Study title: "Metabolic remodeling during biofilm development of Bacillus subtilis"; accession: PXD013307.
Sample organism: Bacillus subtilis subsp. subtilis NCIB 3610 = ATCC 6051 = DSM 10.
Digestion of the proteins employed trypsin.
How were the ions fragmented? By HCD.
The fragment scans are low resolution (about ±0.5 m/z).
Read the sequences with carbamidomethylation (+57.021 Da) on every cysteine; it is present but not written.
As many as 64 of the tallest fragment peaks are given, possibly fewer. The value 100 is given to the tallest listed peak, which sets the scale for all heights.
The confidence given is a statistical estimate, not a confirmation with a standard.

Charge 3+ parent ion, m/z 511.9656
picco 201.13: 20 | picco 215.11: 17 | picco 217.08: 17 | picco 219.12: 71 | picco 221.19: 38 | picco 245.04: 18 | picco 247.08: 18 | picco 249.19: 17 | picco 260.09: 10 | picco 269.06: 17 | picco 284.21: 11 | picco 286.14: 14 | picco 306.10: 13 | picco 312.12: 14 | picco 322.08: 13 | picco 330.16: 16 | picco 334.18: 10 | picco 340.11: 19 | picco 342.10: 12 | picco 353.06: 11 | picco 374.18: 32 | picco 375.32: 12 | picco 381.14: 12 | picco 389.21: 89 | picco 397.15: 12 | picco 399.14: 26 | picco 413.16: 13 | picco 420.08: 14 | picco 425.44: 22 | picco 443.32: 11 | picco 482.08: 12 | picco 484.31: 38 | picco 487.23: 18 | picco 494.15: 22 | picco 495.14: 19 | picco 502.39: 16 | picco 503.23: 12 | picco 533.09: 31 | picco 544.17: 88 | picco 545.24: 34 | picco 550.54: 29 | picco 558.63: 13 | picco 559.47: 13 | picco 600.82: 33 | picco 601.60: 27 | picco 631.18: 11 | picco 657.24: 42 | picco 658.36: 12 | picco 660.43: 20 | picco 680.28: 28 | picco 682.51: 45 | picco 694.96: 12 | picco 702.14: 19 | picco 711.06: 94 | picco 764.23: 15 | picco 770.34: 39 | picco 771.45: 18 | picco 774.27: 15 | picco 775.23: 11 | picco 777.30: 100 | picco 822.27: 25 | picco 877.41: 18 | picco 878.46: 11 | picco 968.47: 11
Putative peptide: LGYTMK(but)LIGIAQR (75%) / none of these (25%)
Measured neutral mass: 1532.875 Da
Labelled peaks: 306.10 (a3), 334.18 (b3), 374.18 (y3), 487.23 (y4), 544.17 (y5), 545.24 (y5 isotope), 550.54 (y9++), 600.82 (y10++), 657.24 (y6), 658.36 (y6 isotope), 680.28 (b12++), 682.51 (y11++), 711.06 (y12++), 764.23 (b6), 770.34 (y7), 771.45 (y7 isotope), 877.41 (b7), 878.46 (b7 isotope), 968.47 (y8)